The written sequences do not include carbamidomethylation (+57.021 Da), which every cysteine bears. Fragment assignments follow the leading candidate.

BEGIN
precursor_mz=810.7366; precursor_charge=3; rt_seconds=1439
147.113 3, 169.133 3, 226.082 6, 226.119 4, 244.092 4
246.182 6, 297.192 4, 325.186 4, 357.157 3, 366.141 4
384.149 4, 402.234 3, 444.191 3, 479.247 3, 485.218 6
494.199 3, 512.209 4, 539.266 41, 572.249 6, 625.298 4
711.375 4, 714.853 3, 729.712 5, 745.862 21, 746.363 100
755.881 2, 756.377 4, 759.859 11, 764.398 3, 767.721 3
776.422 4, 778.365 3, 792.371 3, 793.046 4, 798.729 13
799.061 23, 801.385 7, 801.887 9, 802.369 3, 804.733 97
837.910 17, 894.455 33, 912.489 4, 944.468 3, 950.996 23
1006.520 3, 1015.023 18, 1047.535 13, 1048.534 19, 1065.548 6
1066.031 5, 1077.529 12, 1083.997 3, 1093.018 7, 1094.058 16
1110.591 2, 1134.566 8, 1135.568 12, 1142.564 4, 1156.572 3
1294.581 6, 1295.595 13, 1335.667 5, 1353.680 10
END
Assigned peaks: 147.113 y1 +K, 246.182 y2 +V, 764.398 y6, 1077.529 y9 +PSE, 539.266 y9++, 759.859 y13++, 837.910 y14++ +R, 894.455 y15++ +L, 950.996 y16++ +I, 1015.023 y17++ +Q, 1065.548 y18++ +T, 1094.058 y19++ +G, 729.712 y19+++, 767.721 y20+++ +N, 244.092 b2 +EN, 912.489 b8, 1110.591 b10 +PT, 1353.680 b12 +QD, 1093.018 b19++, 1006.520 y17-NH3++, 226.082 b2-H2O, 384.149 b4-H2O, 512.209 b5-H2O, 625.298 b6-H2O, 1335.667 b12-H2O, 804.733 p-H2O+++
Proposed peptide: ENGTQILRPTQDPSECTKEVK, 99%
Elemental formula: C100H168N30O38S | Theoretical neutral mass: 2429.1857 Da | Mass error: +1.0 ppm | Neutral mass: 2429.188 Da | Order not fixed by the main ion series: P9-T10, Q11-D12, P13-E15, C16-E19

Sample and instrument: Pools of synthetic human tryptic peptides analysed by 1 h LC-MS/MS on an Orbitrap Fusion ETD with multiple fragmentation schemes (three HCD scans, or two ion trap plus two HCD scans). Sample details: run type: standard. Fragmentation was done with HCD. Sample: chemically synthesised peptides.